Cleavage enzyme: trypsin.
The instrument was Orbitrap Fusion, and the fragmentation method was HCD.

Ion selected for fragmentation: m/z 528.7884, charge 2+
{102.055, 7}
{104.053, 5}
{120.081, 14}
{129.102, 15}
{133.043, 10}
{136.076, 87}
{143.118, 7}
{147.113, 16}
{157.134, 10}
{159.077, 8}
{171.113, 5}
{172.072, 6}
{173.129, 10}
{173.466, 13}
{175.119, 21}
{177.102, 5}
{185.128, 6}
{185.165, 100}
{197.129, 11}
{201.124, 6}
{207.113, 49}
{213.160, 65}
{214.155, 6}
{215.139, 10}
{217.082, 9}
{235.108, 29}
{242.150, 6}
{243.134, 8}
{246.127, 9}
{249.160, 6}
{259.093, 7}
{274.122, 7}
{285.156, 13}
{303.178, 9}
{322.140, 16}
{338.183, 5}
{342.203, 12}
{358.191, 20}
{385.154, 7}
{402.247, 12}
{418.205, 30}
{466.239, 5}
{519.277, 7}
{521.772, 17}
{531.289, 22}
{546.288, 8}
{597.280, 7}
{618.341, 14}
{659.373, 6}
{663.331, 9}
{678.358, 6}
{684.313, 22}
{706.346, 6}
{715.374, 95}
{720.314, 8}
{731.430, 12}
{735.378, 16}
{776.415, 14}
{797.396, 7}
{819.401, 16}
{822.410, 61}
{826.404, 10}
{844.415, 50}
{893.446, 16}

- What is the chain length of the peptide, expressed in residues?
  10 amino acid residues.

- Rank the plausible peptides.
  VIEPSLGADR (0.99)

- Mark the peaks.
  [(175.12, "y_1"), (418.21, "y_4"), (531.29, "y_5"), (715.37, "y_7"), (358.19, "y_7^2"), (844.42, "y_8"), (213.16, "b_2"), (342.20, "b_3"), (826.40, "y_8-H2O"), (185.17, "a_2"), (242.15, "int(LGA)"), (102.06, "imm(E)")]

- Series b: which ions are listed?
  b2 and b3.

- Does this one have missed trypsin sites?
  None were missed.